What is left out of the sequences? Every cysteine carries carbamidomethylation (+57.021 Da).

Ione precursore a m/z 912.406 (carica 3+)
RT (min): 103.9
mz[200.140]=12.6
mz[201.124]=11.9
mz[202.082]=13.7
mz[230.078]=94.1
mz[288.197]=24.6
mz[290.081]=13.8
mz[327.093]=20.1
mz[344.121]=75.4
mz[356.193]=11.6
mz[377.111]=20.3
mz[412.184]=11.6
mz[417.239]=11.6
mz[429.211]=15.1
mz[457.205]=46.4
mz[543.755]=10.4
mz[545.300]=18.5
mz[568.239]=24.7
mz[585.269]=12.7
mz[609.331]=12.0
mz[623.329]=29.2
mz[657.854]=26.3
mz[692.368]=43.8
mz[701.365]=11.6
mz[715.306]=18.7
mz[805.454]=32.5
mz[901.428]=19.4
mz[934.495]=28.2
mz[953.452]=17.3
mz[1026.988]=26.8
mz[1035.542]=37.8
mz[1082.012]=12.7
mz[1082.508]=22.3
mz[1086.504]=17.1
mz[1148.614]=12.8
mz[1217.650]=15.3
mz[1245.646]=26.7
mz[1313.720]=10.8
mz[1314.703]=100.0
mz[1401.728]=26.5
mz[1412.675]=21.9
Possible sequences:
- NDNLQFSQCESPS[+79.9663]LTELFQEHK[+4.0251] - 0.98
Mods: phosphorylation on S13 and a SILAC label on K22
Calculated monoisotopic mass: 2734.1884 Da
Cleavages seen: 12 of 21
Taxon: Homo sapiens
Neutral mass: 2734.196 Da
Order not fixed by the main ion series: N1-D2, F6-S11, P12-L14, H21-K22
What each peak is: 288.197 y2 +HK[+4.0251] | 417.239 y3 +E | 545.300 y4 +Q | 692.368 y5 +F | 805.454 y6 +L | 934.495 y7 +E | 1035.542 y8 +T | 1412.675 y11 +PS[+79.9663]L | 230.078 b2 +ND | 344.121 b3 +N | 457.205 b4 +L | 585.269 b5 +Q | 1217.650 y10-H3PO4 | 609.331 y10-H3PO4(2+) | 1314.703 y11-H3PO4 | 657.854 y11-H3PO4(2+) | 1401.728 y12-H3PO4 | 701.365 y12-H3PO4(2+) | 953.452 y16-H3PO4(2+) | 1026.988 y17-H3PO4(2+) | 327.093 b3-NH3 | 568.239 b5-NH3 | 715.306 b6-NH3 | 202.082 a2 | 429.211 a4 | 290.081 CE internal | 356.193 NLQ internal | 377.111 CES internal

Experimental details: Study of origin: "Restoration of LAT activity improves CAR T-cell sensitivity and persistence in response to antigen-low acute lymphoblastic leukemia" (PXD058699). Organism: Homo sapiens. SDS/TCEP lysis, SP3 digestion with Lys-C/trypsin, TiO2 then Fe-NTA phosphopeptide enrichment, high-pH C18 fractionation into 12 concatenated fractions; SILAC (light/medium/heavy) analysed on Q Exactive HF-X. The sample: strain: Jurkat (CD22BBz CAR clone) co-incubated with NALM6; material: cells; time: 15 min co-incubation; extract: phosphopeptides (TiO2 and Fe-NTA enrichment); fraction: high pH fraction 11. Digested with trypsin. The instrument in this experiment was Q Exactive HF-X; ions were fragmented by HCD.